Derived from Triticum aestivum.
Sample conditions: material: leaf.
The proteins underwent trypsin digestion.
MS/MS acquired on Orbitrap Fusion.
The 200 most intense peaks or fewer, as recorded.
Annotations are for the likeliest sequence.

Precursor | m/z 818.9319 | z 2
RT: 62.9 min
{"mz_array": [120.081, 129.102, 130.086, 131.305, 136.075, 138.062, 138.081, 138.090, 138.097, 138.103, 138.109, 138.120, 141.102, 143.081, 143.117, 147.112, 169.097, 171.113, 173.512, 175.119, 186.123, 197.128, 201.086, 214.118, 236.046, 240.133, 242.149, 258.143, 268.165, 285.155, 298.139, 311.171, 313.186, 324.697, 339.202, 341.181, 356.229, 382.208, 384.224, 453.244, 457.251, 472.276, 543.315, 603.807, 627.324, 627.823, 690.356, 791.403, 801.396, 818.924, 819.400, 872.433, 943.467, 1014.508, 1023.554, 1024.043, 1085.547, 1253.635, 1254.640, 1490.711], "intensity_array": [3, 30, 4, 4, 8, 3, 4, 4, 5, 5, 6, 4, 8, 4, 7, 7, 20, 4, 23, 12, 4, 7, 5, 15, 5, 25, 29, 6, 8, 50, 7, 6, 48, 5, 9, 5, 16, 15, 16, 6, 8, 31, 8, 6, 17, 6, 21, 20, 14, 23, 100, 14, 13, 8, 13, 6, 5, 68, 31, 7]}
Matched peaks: 129.102 = y1-H2O | 130.086 = y1-NH3 | 141.102 = int(AP-CO) | 143.081 = b2 | 143.117 = int(AV-CO) | 147.112 = y1 | 169.097 = int(AP) | 171.113 = int(AV) | 197.128 = int(PV) | 201.086 = int(AE) | 214.118 = int(AAA) | 240.133 = int(AAP) | 242.149 = b3 | 258.143 = y2-H2O | 268.165 = int(APV) | 285.155 = int(AAAA) | 298.139 = int(EAP) | 311.171 = int(AAPA) | 313.186 = b4 | 339.202 = int(VAAP) | 356.229 = a5 | 382.208 = int(PAAAA) | 384.224 = b5 | 453.244 = int(PAAAAA) | 472.276 = y4 | 543.315 = y5 | 627.324 = y13 2+ | 627.823 = y13 2+ isotope | 801.396 = y7 | 818.924 = precursor 2+ | 872.433 = y8 | 943.467 = y9 | 1014.508 = y10 | 1085.547 = y11 | 1253.635 = y13 | 1254.640 = y13 isotope
Candidate sequences:
1. AAVAAPAAAAAEEAPVEK	confident
Formula: C71H117N19O25
Matched intensity: 68%
Bonds covered: 12 of 17
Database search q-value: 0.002
Observed mass: 1635.849 Da